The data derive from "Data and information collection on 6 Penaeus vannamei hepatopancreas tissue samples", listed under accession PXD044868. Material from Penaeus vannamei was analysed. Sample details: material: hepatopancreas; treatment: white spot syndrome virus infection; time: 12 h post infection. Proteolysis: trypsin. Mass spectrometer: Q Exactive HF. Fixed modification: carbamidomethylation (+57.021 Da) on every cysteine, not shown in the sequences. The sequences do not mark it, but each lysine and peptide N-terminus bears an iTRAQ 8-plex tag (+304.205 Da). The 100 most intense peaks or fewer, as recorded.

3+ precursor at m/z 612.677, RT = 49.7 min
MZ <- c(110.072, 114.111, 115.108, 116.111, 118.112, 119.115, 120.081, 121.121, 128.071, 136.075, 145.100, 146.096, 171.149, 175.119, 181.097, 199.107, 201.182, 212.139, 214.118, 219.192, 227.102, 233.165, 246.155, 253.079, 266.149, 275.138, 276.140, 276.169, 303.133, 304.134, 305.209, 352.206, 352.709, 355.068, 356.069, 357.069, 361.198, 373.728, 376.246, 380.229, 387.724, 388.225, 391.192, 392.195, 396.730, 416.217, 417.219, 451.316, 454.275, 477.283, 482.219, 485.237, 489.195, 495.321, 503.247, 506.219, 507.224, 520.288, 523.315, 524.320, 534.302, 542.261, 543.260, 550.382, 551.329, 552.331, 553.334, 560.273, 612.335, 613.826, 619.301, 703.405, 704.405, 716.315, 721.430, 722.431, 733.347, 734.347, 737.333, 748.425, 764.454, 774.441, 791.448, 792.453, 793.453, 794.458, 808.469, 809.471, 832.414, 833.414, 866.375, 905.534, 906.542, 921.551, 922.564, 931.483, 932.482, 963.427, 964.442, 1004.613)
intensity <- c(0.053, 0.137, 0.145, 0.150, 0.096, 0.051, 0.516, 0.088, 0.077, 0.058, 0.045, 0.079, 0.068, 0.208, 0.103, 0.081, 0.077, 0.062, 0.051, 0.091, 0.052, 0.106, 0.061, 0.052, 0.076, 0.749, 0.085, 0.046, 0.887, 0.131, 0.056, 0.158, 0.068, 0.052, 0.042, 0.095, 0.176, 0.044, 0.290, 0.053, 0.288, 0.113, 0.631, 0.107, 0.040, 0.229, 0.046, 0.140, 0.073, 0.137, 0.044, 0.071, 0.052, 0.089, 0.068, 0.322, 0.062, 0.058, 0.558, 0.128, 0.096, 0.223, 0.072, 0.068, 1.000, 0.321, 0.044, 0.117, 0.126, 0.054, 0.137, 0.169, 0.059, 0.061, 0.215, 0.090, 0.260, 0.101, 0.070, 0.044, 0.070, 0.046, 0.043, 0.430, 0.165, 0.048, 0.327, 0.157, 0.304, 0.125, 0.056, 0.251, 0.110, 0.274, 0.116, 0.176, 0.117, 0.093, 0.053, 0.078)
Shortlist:
1. AFPTAIVVNLN(deam)SER (99%)
Modified residues: deamidation on N11; Calculated monoisotopic mass: 1835.0096 Da; Protein: RRM domain-containing protein (C7M84_010173, A0A3R7PMP3); Residues: 168-181; Observed mass: 1835.009 Da; Order taken from the database: P3-A5, S12-E13
Identified fragments:
* 114.111 = tag reporter
* 115.108 = tag reporter
* 116.111 = tag reporter
* 118.112 = tag reporter
* 119.115 = tag reporter
* 121.121 = tag reporter
* 175.119 = y1+
* 305.209 = whole tag
* 376.246 = b1+
* 391.192 = y3+
* 392.195 = y3+ isotope
* 489.195 = y4-NH3+
* 495.321 = a2+
* 506.219 = y4+
* 507.224 = y4+ isotope
* 523.315 = b2+
* 524.320 = b2+ isotope
* 619.301 = y5+
* 703.405 = b4-H2O+
* 704.405 = b4-H2O+ isotope
* 716.315 = y6-NH3+
* 733.347 = y6+
* 734.347 = y6+ isotope
* 764.454 = a5+
* 774.441 = b5-H2O+
* 792.453 = b5+
* 793.453 = b5+ isotope
* 794.458 = b5+ 2nd isotope
* 832.414 = y7+
* 833.414 = y7+ isotope
* 905.534 = b6+
* 906.542 = b6+ isotope
* 931.483 = y8+
* 932.482 = y8+ isotope
* 1004.613 = b7+